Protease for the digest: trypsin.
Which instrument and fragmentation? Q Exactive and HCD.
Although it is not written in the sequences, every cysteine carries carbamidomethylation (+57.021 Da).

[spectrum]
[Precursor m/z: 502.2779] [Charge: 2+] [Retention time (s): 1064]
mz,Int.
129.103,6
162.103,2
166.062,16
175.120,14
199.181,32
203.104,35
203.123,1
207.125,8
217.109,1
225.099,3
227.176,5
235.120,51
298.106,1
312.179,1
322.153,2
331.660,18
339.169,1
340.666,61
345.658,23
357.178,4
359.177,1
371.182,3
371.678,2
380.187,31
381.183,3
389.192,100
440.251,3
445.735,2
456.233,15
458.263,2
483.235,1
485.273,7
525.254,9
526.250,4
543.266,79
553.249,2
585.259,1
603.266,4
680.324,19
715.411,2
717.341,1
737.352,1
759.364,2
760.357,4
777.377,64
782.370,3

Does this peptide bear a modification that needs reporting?
Negative.

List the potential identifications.
#1 LIPHSGSHR	near certain

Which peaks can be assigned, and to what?
* 389.19 = y7++
* 543.27 = y5
* 777.38 = y7
* 340.67 = y6++
* 235.12 = int PH
* 199.18 = a2
* 380.19 = y7-H2O++
* 680.32 = y6
* 331.66 = y6-H2O++
* 456.23 = y4
* 175.12 = y1
* 525.25 = y5-H2O
* 207.13 = int PH-CO
* 227.18 = b2
* 603.27 = int PHSGSH
* 760.36 = y7-NH3
* 225.10 = int HS
* 322.15 = int PHS
* 759.36 = y7-H2O
* 445.74 = y8++
* 312.18 = y2

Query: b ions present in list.
b2.

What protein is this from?
Gamma-crystallin D (CRYGD, P07320), residues 81 to 89.